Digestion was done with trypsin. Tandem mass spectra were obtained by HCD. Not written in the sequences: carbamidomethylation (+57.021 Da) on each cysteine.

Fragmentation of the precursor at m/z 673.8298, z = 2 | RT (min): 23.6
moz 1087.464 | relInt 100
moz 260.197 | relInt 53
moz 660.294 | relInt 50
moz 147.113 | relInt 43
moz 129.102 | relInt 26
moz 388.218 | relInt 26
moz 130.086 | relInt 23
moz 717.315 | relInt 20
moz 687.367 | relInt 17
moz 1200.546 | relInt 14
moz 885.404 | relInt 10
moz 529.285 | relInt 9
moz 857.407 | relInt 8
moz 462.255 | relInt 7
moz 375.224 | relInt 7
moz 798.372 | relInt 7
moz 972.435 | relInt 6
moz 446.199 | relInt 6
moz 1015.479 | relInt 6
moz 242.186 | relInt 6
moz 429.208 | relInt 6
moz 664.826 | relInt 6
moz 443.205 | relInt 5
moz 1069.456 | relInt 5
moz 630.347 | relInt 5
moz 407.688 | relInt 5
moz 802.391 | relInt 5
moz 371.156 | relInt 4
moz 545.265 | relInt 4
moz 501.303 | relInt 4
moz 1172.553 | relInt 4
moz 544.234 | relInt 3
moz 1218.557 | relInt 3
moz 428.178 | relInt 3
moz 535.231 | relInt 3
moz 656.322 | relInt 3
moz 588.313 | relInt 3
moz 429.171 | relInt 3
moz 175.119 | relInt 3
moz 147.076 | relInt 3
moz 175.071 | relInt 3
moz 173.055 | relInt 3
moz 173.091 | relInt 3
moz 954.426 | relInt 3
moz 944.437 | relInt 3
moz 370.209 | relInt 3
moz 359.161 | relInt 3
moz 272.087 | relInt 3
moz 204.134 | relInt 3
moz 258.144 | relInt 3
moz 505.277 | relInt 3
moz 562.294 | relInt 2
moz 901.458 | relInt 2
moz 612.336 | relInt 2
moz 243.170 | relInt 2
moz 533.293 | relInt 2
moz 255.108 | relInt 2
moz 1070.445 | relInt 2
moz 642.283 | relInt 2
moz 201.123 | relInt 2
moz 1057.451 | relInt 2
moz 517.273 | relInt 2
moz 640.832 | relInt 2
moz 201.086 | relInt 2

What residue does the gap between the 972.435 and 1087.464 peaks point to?
Measured gap 115.029 versus residue mass 115.027: a match to asparagine (N) with deamidation.

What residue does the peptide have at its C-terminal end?
K (lysine).

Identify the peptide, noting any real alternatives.
- SSDRVDGPASN(deam)LK (firm)

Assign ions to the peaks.
ion	m/z
y1-H2O	129.102
y1-NH3	130.086
a2	147.076
y1	147.113
DG internal	173.055
b2	175.071
y2-H2O	242.186
y2-NH3	243.170
y2	260.197
b3-H2O	272.087
b7++	359.161
PASN(deam) internal	371.156
y3	375.224
b8++	407.688
b4-NH3	429.171
b9++	443.205
b4	446.199
y4	462.255
a5	517.273
y10++	529.285
y5	533.293
b11-H2O++	535.231
b11++	544.234
b5	545.265
y6-H2O	612.336
y6	630.347
b6-H2O	642.283
b6	660.294
p-H2O++	664.826
y7	687.367
b7	717.315
y8	802.391
a9	857.407
b9	885.404
y9	901.458
a10	944.437
b10-H2O	954.426
b10	972.435
b11-H2O	1069.456
b11-NH3	1070.445
b11	1087.464
a12	1172.553
b12	1200.546

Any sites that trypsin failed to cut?
Yes: after R4 (1 in all).